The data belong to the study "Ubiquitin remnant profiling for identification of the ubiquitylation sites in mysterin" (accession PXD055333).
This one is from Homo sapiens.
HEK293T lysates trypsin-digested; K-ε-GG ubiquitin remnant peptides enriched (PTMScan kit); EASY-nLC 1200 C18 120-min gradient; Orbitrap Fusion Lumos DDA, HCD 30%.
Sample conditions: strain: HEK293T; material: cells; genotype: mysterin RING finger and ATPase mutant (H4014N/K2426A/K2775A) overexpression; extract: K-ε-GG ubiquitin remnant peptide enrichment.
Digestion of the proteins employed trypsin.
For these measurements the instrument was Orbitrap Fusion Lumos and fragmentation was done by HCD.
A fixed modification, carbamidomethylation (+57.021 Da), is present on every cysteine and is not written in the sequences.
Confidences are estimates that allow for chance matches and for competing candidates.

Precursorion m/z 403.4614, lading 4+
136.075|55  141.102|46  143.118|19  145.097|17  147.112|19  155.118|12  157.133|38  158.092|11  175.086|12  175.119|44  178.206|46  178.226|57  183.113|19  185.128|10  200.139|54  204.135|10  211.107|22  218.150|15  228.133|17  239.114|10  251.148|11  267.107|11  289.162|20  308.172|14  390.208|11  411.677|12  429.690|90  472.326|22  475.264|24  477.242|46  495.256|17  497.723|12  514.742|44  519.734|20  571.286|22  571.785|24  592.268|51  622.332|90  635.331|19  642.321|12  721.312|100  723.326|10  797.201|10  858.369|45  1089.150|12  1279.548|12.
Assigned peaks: 175.119 y1 +R | 289.162 y2 +N | 390.208 y3 +T | 477.242 y4 +S | 592.268 y5 +D | 721.312 y6 +E | 858.369 y7 +H | 429.690 y7++ | 514.742 y9++ +GI | 571.286 y10++ +L | 228.133 b2 +NL | 158.092 y1-NH3 | 211.107 b2-NH3 | 200.139 a2 | 239.114 int. HE-CO | 251.148 int. IH | 267.107 int. HE | 308.172 int. GIH | 571.785 y10++ M+1
Best hit: NLK[GG]LGIHEDSTNR (99%)
Modifications: a diglycine remnant of ubiquitin on K3 | Chemical formula: C66H111N23O24 | Theoretical neutral mass: 1609.8172 Da | Cleavages seen: 10 of 12 | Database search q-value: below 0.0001 | Protein: Heat shock protein HSP 90-beta (HSP90AB1, P08238) | Residues: 436-448 | Taxon: Homo sapiens | Measured neutral mass: 1609.816 Da